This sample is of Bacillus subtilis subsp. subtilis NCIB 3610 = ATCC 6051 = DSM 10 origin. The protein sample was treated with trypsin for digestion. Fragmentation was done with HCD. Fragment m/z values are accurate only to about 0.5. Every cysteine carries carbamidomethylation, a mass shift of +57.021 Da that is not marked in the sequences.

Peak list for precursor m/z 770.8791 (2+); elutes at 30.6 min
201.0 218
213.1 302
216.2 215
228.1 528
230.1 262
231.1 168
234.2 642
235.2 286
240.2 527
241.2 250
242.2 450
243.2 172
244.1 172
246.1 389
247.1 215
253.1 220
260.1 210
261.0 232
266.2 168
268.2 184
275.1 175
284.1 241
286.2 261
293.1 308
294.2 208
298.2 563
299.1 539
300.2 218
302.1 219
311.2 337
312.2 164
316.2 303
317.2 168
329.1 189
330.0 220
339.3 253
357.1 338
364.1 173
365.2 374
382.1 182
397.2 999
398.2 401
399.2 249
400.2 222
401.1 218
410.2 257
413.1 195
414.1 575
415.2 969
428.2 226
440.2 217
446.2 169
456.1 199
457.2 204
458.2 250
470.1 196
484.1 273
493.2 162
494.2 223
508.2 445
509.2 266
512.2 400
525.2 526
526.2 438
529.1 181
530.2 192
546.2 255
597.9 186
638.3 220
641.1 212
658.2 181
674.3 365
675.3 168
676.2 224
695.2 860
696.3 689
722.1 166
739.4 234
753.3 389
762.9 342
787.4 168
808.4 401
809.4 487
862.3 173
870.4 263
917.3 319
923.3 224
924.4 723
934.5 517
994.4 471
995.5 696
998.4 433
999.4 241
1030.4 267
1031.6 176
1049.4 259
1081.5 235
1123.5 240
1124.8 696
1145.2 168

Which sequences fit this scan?
ATSGTEADIGLQYSK
Est. probability: 0.99
Other candidates: -

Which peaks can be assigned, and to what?
| m/z | ion |
|---|---|
| 234.2 | y2 |
| 260.1 | b3 |
| 397.2 | y3 |
| 525.2 | y4 |
| 529.1 | b6-H2O |
| 638.3 | y5 |
| 695.2 | y6 |
| 808.4 | y7 |
| 923.3 | y8 |
| 994.4 | y9 |
| 998.4 | b11-H2O |
| 999.4 | b11-H2O+i |
| 1123.5 | y10 |

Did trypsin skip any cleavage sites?
None present.

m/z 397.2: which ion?
m/z 397.2, ion y3, the last 3 residues (YSK), charge 1+.